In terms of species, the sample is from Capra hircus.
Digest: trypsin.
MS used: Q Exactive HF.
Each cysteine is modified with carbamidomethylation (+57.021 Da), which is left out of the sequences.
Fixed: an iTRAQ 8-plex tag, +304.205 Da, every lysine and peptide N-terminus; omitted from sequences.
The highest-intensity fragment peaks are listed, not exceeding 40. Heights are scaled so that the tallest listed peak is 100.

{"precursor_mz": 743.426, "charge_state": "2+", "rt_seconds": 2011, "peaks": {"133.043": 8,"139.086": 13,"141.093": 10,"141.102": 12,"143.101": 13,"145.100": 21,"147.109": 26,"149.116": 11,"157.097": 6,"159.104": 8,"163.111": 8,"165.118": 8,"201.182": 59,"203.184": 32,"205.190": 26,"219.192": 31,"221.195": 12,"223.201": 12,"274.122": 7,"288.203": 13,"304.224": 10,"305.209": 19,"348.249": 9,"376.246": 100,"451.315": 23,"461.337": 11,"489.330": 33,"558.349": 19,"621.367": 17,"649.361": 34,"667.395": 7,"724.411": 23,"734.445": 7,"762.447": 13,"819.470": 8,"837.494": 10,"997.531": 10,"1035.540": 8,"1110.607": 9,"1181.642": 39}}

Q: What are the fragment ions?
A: 451.32 (y1 +K); 667.40 (y3 +SE); 724.41 (y4 +G); 837.49 (y5 +I); 997.53 (y6 +C); 1110.61 (y7 +L); 376.25 (b1 +A); 489.33 (b2 +L); 649.36 (b3 +C); 762.45 (b4 +I); 819.47 (b5 +G); 1035.54 (b7 +SE); 348.25 (a1); 461.34 (a2); 621.37 (a3); 274.12 (int. LC); 133.04 (immonium C(cam)); 305.21 (intact tag)

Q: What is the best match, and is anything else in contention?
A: ALCIGSEK
Confidence in the match: 99%

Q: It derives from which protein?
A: Serotransferrin (TF, Q29443, Bos taurus), residues 519 to 526 (not unique: other genes encoding it, 3).

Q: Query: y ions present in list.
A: y1, y3, y4, y5, y6 and y7.

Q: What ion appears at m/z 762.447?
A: The m/z 762.447 peak is b4, meaning the first 4 residues (ALCI), charge 1+.